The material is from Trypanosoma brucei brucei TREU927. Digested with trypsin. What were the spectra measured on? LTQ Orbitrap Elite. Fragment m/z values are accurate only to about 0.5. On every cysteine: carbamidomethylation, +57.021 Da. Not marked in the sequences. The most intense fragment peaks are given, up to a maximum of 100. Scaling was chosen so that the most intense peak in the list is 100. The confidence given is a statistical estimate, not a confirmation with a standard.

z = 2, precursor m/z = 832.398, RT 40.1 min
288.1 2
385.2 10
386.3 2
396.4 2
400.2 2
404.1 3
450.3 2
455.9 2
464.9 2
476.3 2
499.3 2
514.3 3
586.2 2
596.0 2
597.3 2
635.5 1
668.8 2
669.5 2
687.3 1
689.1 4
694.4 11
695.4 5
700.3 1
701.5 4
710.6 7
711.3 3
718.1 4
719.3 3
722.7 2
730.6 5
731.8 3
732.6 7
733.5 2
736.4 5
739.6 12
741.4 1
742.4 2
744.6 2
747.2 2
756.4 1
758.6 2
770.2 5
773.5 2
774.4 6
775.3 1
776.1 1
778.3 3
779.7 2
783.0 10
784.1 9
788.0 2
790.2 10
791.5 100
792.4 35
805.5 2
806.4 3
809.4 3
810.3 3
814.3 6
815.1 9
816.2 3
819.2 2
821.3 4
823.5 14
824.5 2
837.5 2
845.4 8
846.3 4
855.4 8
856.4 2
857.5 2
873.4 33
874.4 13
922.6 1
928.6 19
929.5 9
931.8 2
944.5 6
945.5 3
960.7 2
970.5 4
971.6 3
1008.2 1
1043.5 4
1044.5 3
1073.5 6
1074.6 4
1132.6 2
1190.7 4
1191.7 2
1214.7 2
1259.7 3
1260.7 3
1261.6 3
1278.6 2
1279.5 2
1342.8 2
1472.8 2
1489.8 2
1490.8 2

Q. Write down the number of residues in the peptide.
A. Number of residues: 14.

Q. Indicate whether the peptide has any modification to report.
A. Modifications to report: none.

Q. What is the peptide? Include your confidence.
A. VSTGEFDHPPFQFR
Probability correct: 99%

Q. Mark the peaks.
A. 464.9: y7^2, 596.0: y9^2, 694.4: y5, 695.4: y5 13C, 736.4: b7, 739.6: y12^2, 773.5: y6-18, 783.0: y13^2, 791.5: y6, 792.4: y6 13C, 823.5: parent-18^2, 855.4: b8-18, 856.4: b8-18 13C, 873.4: b8, 874.4: b8 13C, 928.6: y7, 929.5: y7 13C, 970.5: b9, 971.6: b9 13C, 1043.5: y8, 1044.5: y8 13C, 1190.7: y9, 1191.7: y9 13C, 1214.7: b11, 1489.8: b13, 1490.8: b13 13C

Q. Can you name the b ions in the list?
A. b7, b8, b9, b11 and b13.

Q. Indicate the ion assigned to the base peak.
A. At m/z 791.5: y6, corresponding to the last 6 residues (PPFQFR), charge 1+.

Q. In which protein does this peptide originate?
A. Uncharacterized protein (Tb08.4A8.150, Q57UZ6), residues 24 to 37.